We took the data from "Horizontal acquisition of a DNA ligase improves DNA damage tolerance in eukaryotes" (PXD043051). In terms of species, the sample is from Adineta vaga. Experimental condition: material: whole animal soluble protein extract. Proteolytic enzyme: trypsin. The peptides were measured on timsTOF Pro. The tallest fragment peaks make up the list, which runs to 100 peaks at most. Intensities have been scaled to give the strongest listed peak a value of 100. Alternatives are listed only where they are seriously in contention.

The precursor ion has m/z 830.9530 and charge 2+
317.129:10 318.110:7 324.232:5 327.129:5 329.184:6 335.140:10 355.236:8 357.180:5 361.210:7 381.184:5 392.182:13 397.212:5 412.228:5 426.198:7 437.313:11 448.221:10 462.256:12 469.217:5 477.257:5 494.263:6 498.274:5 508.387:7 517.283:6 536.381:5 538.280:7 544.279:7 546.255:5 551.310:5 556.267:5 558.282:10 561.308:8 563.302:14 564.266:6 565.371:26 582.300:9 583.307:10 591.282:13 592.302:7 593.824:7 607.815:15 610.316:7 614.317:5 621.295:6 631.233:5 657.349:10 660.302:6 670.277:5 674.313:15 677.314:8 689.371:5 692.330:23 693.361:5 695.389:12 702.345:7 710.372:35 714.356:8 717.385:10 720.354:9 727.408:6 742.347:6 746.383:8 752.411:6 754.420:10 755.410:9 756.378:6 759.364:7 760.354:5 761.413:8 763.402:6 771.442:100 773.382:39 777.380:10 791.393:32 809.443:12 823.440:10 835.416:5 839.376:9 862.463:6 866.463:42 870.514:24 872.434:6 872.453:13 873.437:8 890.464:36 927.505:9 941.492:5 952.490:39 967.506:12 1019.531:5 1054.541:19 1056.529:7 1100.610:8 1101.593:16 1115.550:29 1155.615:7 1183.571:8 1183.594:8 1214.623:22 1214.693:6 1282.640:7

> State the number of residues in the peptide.
It contains 15 residues.

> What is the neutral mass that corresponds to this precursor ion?
1659.891 Da. Working: subtract the proton mass 1.00728 from the m/z, then multiply by 2.

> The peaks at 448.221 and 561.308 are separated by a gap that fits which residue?
The peaks are 113.087 apart, matching leucine or isoleucine (L/I) with residue mass 113.084.

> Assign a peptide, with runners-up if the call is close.
  AYLDQTVVPILLQGM 0.99

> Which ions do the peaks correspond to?
317.13 -> y3-H2O, 318.11 -> y3-NH3, 324.23 -> internal PIL, 329.18 -> internal QTV, 335.14 -> y3, 355.24 -> internal LLQ, 357.18 -> internal LDQ, 392.18 -> internal YLD, 437.31 -> internal PILL, 448.22 -> y4, 544.28 -> y5-NH3, 561.31 -> y5, 565.37 -> internal PILLQ, 591.28 -> b5, 674.31 -> b6-H2O, 692.33 -> b6, 754.42 -> y7-NH3, 763.40 -> a7, 771.44 -> y7, 773.38 -> b7-H2O, 791.39 -> b7, 870.51 -> y8, 872.45 -> b8-H2O, 873.44 -> b8-NH3, 890.46 -> b8, 1100.61 -> b10

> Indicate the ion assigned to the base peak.
The peak at m/z 771.442 is assigned to y7, which represents the last 7 residues (PILLQGM), charge 1+.

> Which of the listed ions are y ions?
y3, y4, y5, y7 and y8.